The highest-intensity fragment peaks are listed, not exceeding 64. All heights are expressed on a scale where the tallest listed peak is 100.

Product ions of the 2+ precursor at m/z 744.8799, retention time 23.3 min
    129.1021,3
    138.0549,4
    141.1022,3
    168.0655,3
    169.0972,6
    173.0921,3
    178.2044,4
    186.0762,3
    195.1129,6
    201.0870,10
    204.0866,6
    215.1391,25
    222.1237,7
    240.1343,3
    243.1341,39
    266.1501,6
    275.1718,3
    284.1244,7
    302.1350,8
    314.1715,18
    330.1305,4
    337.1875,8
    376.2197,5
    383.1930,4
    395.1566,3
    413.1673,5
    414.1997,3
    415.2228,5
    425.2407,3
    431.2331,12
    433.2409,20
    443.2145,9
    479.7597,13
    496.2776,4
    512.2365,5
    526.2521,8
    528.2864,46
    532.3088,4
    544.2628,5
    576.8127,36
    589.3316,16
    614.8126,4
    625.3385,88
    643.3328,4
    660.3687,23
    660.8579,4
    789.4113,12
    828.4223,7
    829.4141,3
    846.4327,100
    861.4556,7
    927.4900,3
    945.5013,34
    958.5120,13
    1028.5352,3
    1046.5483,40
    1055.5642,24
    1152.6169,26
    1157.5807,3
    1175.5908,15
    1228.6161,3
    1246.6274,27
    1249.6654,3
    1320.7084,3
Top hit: LEAETVGEAGVGTQK
Probability: 0.99
Runners-up: none found
Calculated monoisotopic mass: 1487.7468 Da
Mass error: -1.0 ppm
Cleavages seen: 12 of 14
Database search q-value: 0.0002
From protein: Uncharacterized protein (PHYPA_012233, A0A2K1K1W3)
Precursor neutral mass: 1487.745 Da
Order not fixed by the main ion series: L1-E2, Q14-K15
Fragment matches: 846.4327 is y9, 1046.5483 is y11, 243.1341 is b2, 945.5013 is y10, 1246.6274 is y13, 215.1391 is a2, 660.3687 is y7, 433.2409 is y4, 314.1715 is b3, 589.3316 is y6, 1175.5908 is y12, 789.4113 is y8, 201.0870 is EA internal, 443.2145 is b4, 302.1350 is AET internal, 526.2521 is b5-H2O, 284.1244 is AET-H2O internal, 828.4223 is y9-H2O, 544.2628 is b5, 376.2197 is y3, 330.1305 is EAE internal, 532.3088 is y5, 614.8126 is y13-H2O++, 643.3328 is b6, 829.4141 is y9-NH3, 275.1718 is y2, 1028.5352 is y11-H2O, 1157.5807 is y12-H2O, 173.0921 is EA-CO internal, 129.1021 is y1-H2O, 1228.6161 is y13-H2O, 927.4900 is y10-H2O
Probable second peptide in the scan: APAPPPPPPPPSGGRP (2+, m/z 744.90): 169.0972 is b2, 240.1343 is b3, 337.1875 is b4, 861.4556 is y9, 958.5120 is y10, 1055.5642 is y11, 1152.6169 is y12, 1249.6654 is y13, 1320.7084 is y14

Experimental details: Sample species: Physcomitrium patens. The sample: material: gametophore; extract: endogenous peptides. Note that the peptides were measured with no protease digestion. Instrument and fragmentation method: Q Exactive HF, HCD.